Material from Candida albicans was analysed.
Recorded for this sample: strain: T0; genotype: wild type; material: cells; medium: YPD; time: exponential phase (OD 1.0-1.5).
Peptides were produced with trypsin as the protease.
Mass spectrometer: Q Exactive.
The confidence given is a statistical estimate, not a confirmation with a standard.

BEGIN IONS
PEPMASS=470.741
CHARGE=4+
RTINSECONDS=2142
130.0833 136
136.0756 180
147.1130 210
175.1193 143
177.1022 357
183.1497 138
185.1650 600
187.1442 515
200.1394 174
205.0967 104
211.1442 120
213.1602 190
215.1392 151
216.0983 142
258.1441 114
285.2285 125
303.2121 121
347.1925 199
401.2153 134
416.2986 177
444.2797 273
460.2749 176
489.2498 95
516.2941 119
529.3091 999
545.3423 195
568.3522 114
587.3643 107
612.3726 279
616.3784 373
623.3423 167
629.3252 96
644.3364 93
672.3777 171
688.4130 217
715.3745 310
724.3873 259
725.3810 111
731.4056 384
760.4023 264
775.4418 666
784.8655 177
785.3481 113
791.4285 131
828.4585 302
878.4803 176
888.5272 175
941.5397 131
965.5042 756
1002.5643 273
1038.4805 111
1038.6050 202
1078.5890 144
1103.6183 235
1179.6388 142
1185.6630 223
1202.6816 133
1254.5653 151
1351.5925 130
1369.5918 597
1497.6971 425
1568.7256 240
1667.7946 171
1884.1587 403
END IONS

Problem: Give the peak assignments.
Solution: y1 147.1130, y3 347.1925, y4 460.2749, y5 623.3423, y6 760.4023, y10 1254.5653, y11 1369.5918, y12 1497.6971, y13 1568.7256, y13^2 784.8655, y14 1667.7946, b2 213.1602, y2-H2O 258.1441, y11-H2O 1351.5925, a2 185.1650, immonium Y 136.0756

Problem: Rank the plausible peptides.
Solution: VLVAKDSEYDHYLAEK
ID confidence: firm
Likely also present: KVTLSFDAELKR, 3+, precursor 469.60. Ions: y1 175.1193, y2 303.2121, y3 416.2986, y4 545.3423, y5 616.3784, y6 731.4056, b7 791.4285, y7 878.4803, y8 965.5042, y9 1078.5890, y10 1179.6388